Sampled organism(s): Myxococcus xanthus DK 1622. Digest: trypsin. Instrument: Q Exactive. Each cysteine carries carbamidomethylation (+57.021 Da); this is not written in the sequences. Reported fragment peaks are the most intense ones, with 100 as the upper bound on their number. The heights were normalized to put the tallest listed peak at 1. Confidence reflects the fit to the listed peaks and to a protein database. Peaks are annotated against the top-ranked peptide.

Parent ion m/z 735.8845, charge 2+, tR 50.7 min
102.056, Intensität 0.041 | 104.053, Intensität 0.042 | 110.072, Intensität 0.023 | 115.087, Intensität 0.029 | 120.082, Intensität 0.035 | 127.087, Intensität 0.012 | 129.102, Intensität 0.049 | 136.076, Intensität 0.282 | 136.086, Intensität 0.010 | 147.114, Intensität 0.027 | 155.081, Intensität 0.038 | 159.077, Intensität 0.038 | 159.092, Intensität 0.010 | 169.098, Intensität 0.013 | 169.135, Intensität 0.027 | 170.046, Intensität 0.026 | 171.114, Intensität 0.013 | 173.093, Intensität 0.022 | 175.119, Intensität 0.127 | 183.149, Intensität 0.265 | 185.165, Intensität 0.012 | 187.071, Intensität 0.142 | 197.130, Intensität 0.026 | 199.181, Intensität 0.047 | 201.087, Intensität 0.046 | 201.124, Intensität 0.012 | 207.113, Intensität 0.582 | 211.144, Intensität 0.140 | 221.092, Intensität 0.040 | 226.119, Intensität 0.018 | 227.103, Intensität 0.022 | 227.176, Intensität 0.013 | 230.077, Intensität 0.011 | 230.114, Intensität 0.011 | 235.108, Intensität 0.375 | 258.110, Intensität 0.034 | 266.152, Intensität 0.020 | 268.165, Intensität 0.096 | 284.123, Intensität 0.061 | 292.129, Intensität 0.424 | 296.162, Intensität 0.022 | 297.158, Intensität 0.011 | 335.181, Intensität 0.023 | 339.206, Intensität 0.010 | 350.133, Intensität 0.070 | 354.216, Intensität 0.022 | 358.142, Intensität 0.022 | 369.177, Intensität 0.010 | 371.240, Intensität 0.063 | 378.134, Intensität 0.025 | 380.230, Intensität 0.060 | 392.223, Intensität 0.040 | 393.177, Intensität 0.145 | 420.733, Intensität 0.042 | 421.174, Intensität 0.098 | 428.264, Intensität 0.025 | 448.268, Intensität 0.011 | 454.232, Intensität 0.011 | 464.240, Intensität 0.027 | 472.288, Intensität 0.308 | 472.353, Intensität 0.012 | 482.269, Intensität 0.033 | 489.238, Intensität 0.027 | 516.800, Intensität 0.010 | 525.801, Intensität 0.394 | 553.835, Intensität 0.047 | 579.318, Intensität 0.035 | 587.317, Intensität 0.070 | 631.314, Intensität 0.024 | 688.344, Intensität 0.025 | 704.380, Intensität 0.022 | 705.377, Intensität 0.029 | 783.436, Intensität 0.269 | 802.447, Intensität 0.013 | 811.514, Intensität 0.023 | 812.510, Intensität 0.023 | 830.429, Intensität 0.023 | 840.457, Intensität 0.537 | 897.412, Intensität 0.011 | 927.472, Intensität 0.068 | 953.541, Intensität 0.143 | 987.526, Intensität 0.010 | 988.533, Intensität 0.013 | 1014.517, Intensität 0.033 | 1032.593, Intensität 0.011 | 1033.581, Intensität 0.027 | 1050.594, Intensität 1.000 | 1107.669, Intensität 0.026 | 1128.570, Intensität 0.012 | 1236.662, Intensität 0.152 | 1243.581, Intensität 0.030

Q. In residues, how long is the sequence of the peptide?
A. 14 residues.

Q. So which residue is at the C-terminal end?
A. The residue is arginine (R).

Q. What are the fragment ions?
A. {"175.119": "y1", "371.240": "y3", "472.288": "y4", "587.317": "y5", "783.436": "y7", "392.223": "y7++", "840.457": "y8", "420.733": "y8++", "953.541": "y9", "1050.594": "y10", "525.801": "y10++", "1236.662": "y12", "235.108": "b2", "292.129": "b3", "421.174": "b4", "631.314": "b6", "354.216": "y3-NH3", "1032.593": "y10-H2O", "516.800": "y10-H2O++", "207.113": "a2", "393.177": "a4", "127.087": "internal-GP-CO", "155.081": "internal-GP", "159.077": "internal-GE-CO", "169.135": "internal-PV-CO", "171.114": "internal-LG", "183.149": "internal-PL-CO", "187.071": "internal-GE", "197.130": "internal-PV", "211.144": "internal-PL", "221.092": "internal-YG", "227.103": "internal-EP", "268.165": "internal-PLG", "284.123": "internal-GEP", "350.133": "internal-YGE", "369.177": "internal-GPVD", "579.318": "internal-PLGPVD", "102.056": "imm E", "136.076": "imm Y"}

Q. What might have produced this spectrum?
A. AYGEPLGPVDTPVR (99%)

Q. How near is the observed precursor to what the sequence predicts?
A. Since the calculated m/z is 735.8830, the error works out to +2.0 ppm.